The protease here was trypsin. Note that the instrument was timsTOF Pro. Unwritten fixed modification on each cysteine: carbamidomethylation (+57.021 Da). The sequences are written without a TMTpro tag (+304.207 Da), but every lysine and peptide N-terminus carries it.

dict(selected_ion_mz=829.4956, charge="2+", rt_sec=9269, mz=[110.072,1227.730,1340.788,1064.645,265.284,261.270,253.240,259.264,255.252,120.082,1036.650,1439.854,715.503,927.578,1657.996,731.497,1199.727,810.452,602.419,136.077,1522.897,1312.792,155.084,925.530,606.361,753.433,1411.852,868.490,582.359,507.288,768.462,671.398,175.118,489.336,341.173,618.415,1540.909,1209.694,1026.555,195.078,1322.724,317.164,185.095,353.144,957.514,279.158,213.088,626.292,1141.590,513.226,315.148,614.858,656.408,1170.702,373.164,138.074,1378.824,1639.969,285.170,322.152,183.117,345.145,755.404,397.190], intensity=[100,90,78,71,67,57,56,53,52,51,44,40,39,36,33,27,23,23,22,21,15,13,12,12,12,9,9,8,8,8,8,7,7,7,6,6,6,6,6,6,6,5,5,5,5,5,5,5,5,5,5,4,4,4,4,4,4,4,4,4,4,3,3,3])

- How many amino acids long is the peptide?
  Residue count: 12.

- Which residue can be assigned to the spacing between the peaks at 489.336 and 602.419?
  Gap of 113.083 observed, consistent with residue mass 113.084 for leucine or isoleucine (L/I).

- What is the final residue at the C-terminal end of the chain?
  Valine, i.e. V.

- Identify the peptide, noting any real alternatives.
  ALLLPDHYLVTV
Reliability: 99%

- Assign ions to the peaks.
  110.072  imm(H)
136.077  imm(Y)
213.088  internal PD
489.336  b2
602.419  b3
626.292  internal PDHYL
715.503  b4
927.578  b6
1036.650  a7
1064.645  b7
1209.694  b8-H2O
1312.792  a9
1340.788  b9
1439.854  b10
1522.897  b11-H2O
1540.909  b11

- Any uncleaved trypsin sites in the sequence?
  Missed cleavages: none.